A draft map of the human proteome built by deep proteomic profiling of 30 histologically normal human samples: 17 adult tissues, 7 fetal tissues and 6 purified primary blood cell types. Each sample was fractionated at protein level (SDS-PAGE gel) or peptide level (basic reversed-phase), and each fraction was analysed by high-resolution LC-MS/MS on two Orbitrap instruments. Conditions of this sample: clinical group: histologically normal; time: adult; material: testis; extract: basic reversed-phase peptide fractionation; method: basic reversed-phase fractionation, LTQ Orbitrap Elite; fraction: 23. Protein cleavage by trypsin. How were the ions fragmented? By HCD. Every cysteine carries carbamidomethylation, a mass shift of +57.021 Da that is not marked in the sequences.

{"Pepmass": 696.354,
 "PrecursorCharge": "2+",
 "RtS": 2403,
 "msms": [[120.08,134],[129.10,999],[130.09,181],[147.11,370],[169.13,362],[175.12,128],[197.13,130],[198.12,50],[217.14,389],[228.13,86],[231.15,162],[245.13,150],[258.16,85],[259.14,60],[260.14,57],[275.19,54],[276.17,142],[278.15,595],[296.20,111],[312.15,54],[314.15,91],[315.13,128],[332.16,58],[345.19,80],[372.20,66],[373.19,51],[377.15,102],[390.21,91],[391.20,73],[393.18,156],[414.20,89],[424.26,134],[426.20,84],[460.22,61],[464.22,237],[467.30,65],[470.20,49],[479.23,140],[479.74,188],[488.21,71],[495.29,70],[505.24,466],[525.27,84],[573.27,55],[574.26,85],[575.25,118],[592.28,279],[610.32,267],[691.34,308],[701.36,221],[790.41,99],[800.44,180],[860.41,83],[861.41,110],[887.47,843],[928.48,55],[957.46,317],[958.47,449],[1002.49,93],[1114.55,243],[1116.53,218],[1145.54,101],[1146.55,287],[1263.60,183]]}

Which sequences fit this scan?
KFNDPVVQADMK (0.99)

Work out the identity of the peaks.
147.11,y1
278.15,y2
393.18,y3
464.22,y4
592.28,y5
691.34,y6
790.41,y7
887.47,y8
1002.49,y9
1116.53,y10
1263.60,y11
276.17,b2
390.21,b3
505.24,b4
701.36,b6
800.44,b7
928.48,b8
1114.55,b10
129.10,y1-H2O
130.09,y1-NH3
260.14,y2-H2O
574.26,y5-H2O
575.25,y5-NH3
258.16,b2-H2O
259.14,b2-NH3
372.20,b3-H2O
373.19,b3-NH3
488.21,b4-NH3
169.13,internal PV-CO
197.13,internal PV
228.13,internal VQ
296.20,internal PVV
312.15,internal DPV
315.13,internal QAD
377.15,internal FND
414.20,internal VQAD
424.26,internal PVVQ
426.20,internal NDPV
495.29,internal PVVQA
610.32,internal PVVQAD
120.08,imm F
Likely interfering peptide: IMSTPGGEEAIER/2 at m/z 695.34, with y1 175.12, b2 245.13, b3 332.16, y8 860.41, y9 957.46, y11 1145.54